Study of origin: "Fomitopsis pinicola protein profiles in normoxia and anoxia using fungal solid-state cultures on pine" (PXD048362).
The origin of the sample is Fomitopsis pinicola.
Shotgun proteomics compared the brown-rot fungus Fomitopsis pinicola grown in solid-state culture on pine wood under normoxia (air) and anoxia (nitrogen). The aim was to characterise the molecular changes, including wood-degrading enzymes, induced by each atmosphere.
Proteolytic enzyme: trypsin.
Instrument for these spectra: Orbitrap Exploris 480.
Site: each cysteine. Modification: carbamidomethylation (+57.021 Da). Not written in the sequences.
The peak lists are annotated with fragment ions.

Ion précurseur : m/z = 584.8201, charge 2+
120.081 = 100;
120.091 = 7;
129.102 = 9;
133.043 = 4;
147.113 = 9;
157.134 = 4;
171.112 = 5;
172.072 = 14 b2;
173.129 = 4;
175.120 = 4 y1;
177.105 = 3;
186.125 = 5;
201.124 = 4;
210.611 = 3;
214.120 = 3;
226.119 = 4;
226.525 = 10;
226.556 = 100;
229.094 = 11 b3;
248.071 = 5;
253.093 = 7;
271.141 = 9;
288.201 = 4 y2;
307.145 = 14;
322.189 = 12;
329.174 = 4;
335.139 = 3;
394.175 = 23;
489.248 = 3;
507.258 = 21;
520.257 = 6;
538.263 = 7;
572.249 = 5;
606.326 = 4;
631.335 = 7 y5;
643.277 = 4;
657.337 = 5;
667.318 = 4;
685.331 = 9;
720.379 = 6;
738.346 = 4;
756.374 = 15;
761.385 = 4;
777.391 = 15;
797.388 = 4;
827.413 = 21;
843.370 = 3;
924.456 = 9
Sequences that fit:
  NGGLPVLDDLR [very likely]
Calculated monoisotopic mass: 1167.6248 Da; Bonds covered: 5 of 10; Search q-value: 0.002; Neutral mass: 1167.626 Da
Apparently also in the isolation window: ALHDTFAAFGNVLSCK [z=3] - y1 147.113, y2 307.145, b3 322.189, y3 394.175, y4 507.258, b5 538.263, y5 606.326, b6 685.331, b7 756.374, y7 777.391, y8 924.456